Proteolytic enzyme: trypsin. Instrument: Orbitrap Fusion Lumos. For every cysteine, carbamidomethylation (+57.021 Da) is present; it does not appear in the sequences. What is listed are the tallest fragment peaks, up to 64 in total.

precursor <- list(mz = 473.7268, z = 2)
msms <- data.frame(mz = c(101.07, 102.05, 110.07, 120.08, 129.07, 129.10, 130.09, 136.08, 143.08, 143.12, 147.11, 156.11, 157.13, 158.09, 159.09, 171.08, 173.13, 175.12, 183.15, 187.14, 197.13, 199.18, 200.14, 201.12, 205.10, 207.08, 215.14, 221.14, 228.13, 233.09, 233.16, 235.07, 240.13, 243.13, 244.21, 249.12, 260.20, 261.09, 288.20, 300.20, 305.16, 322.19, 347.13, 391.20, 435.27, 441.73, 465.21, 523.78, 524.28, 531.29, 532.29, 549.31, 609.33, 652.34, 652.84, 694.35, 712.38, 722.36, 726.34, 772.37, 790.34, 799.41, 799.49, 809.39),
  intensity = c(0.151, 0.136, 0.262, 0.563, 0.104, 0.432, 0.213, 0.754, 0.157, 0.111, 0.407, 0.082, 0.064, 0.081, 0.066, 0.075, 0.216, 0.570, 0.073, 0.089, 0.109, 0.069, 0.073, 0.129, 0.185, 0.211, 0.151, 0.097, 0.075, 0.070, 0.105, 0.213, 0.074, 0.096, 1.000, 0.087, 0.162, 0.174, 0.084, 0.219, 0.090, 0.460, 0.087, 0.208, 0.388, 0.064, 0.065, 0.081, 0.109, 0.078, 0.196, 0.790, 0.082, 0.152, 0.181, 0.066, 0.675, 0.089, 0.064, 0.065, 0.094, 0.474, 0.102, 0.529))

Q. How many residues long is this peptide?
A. Number of residues: 7.

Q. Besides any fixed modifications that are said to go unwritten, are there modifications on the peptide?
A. Yes, the peptide is modified: oxidation on M1.

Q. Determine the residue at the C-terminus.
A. Arginine, i.e. R.

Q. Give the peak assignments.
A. 175.12 y_1 +R, 322.19 y_2 +F, 435.27 y_3 +I, 549.31 y_4 +N, 712.38 y_5 +Y, 799.41 y_6 +S, 235.07 b_2 +M(+15.99)S, 158.09 y_1-17, 305.16 y_2-17, 532.29 y_4-17, 391.20 y_6-18^2, 171.08 b_2-64, 207.08 a_2, 441.73 prec-64^2, 465.21 prec-17^2, 200.14 int(NI-28), 228.13 int(NI), 120.08 imm(F), 136.08 imm(Y)

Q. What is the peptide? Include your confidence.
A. M(+15.99)SYNIFR
Assignment confidence: almost certain, 99%
Next best: none in contention